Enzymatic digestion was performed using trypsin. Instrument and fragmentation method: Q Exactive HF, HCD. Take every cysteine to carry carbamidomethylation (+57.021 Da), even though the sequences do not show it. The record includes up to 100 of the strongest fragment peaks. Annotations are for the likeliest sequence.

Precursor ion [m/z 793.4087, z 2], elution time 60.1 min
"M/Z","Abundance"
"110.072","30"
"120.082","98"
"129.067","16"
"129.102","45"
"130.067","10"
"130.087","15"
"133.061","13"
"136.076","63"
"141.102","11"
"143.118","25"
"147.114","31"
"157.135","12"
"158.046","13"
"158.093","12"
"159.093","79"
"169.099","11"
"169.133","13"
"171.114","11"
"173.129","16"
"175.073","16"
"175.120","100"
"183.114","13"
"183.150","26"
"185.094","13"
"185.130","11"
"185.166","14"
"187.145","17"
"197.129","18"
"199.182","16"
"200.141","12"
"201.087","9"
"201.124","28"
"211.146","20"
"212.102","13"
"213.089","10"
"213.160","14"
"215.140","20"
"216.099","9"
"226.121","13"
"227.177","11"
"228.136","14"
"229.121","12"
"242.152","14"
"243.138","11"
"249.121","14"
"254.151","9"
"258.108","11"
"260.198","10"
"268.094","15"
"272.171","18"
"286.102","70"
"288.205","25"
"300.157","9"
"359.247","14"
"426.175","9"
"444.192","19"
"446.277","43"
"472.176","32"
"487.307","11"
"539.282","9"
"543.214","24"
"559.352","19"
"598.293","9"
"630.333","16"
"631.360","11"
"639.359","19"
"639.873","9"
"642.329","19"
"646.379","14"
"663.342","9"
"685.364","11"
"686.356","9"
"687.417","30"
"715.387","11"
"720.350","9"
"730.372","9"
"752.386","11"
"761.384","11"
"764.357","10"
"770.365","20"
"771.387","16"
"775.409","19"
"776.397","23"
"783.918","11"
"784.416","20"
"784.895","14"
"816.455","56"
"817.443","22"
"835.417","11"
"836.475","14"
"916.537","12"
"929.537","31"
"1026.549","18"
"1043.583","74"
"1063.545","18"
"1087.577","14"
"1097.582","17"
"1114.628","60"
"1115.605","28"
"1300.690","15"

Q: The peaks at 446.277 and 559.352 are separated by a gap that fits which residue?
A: The gap is 113.075, which matches leucine or isoleucine (L/I), residue mass 113.084.

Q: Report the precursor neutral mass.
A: The expression (m/z − 1.00728) × 2 evaluates to 1584.803 Da.

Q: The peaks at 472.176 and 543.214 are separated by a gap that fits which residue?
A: That is a gap of 71.038, so it matches alanine (A) (residue mass 71.037).

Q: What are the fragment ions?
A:
y1 175.120
y2 288.205
y3 359.247
y4 446.277
y5 559.352
y6 687.417
y7 816.455
y8 929.537
y9 1043.583
y10 1114.628
y11 1300.690
b1 158.046
b2 286.102
b3 472.176
b4 543.214
y1-NH3 158.093
y9-NH3 1026.549
y10-NH3 1097.582
y11-NH3^2 642.329
b2-H2O 268.094
a2 258.108
a3 444.192
p-NH3^2 784.895
Imm-W 159.093

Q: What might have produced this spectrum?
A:
* (+27.99)-EQWANLEQLSAIR - 0.90

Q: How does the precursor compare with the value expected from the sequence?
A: Calculated m/z: 793.4021; error: +8.3 ppm.

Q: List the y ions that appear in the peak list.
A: y1, y2, y3, y4, y5, y6, y7, y8, y9, y10 and y11.

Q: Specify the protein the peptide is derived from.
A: Spectrin beta chain, non-erythrocytic 1 (SPTBN1, Q01082), residues 724 to 736.

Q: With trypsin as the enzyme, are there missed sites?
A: None.